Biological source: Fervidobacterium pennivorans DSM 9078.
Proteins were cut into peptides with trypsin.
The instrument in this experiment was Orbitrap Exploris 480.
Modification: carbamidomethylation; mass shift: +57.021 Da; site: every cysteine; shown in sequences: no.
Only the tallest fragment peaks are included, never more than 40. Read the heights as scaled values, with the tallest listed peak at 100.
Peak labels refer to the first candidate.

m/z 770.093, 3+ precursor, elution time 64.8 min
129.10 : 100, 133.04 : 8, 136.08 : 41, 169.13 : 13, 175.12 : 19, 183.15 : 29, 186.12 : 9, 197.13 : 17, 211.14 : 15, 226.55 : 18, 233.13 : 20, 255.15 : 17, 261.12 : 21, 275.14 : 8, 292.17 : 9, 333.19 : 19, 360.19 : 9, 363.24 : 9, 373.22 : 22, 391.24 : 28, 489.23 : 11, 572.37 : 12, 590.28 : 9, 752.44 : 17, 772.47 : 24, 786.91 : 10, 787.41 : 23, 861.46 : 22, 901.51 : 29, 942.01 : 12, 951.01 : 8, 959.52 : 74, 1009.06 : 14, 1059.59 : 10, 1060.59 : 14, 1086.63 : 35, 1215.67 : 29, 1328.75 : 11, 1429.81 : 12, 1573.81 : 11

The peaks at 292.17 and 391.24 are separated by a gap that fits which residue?
They sit 99.07 apart, and that matches valine (V) (residue mass 99.07).

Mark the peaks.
[(136.08, "imm(Y)"), (169.13, "int. VP-CO"), (175.12, "y1"), (186.12, "int. GK"), (197.13, "int. VP"), (275.14, "b2-NH3"), (292.17, "b2"), (360.19, "int. YVP"), (363.24, "a3"), (373.22, "b3-H2O"), (391.24, "b3"), (489.23, "int. PVYE"), (590.28, "int. PVYET"), (772.47, "y7"), (861.46, "y15²⁺"), (901.51, "y8"), (951.01, "y17-NH3²⁺"), (959.52, "y17²⁺"), (1009.06, "y18²⁺"), (1086.63, "y10"), (1215.67, "y11"), (1328.75, "y12"), (1429.81, "y13")]

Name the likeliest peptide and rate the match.
KYVPVYETIEGKESIVNAIR
Est. probability: 99%

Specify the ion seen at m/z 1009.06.
What appears at m/z 1009.06 is y18²⁺, namely the last 18 residues (VPVYETIEGKESIVNAIR), charge 2+.

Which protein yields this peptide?
Reverse gyrase (rgy, H9UDK4), residues 673 to 692.

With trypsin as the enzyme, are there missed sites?
The chain stayed uncut after K1 and K12, which makes 2.

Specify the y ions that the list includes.
y1, y7, y8, y10, y11, y12, y13, y15, y17 and y18.